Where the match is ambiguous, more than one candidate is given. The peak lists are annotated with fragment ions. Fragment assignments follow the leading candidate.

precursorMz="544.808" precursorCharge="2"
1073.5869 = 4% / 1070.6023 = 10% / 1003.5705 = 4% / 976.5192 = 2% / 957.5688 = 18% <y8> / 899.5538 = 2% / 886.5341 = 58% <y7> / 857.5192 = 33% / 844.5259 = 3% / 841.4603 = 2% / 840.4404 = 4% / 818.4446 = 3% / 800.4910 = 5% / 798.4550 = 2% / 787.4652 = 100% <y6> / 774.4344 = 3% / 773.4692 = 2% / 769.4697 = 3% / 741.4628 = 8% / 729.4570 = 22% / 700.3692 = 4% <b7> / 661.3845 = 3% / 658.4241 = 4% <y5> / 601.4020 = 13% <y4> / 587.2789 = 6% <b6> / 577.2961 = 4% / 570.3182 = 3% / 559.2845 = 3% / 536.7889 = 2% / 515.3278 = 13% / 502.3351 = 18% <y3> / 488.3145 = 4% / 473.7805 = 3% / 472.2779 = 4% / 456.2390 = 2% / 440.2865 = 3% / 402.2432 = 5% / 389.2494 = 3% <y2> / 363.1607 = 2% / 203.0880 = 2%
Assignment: MAVEGVLK[hydroxyisobutyryl]R
Estimated confidence: 0.90
Chemical formula: C47H85N13O14S | Monoisotopic mass: 1087.6060 Da | Bond coverage: 7 of 8 | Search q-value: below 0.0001 | Organism: Mus musculus | Order not fixed by the main ion series: K8-R9

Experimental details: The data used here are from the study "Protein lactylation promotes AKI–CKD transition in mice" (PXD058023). The origin of the sample is Mus musculus. Sample conditions: material: kidney. For digestion, trypsin was used. For these measurements the instrument was timsTOF Pro. Processing: isotope clusters collapsed and converted to charge 1; other peaks left as measured.